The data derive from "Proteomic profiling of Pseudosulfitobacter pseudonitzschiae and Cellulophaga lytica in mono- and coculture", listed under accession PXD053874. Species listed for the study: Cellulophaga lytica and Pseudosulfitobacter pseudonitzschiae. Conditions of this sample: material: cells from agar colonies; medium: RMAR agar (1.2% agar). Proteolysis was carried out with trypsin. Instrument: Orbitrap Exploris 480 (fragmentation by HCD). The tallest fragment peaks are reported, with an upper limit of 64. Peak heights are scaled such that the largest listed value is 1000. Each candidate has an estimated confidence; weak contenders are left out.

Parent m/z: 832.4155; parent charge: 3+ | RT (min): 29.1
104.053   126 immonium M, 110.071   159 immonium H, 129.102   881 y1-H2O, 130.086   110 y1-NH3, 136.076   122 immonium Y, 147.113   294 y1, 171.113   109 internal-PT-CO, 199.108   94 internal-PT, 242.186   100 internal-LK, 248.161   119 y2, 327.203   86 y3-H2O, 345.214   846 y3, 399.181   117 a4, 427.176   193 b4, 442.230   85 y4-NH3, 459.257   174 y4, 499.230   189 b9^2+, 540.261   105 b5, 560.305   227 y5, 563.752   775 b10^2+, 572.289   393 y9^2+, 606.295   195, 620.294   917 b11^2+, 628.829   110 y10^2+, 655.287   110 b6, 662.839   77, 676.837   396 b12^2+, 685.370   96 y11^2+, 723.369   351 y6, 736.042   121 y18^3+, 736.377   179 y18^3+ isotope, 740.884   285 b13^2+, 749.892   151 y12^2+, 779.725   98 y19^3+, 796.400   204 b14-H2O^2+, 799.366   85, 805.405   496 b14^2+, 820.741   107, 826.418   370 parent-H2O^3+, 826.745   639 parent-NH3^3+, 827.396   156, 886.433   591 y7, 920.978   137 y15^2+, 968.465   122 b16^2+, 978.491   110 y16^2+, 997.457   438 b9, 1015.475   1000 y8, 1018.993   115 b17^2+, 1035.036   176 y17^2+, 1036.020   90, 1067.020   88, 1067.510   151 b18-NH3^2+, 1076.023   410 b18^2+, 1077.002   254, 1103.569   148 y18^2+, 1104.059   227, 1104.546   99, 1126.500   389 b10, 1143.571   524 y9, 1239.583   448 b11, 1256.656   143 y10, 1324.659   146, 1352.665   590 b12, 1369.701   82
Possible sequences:
1. ASMHIDRADELLKEYYTNPTK [0.99]
Modifications: none; Calculated mass: 2494.2162 Da; Precursor error: +3.4 ppm; Cleavages seen: 17 of 20; Precursor neutral mass: 2494.225 Da; Stretches of unproven order: A1-S2, R7-D9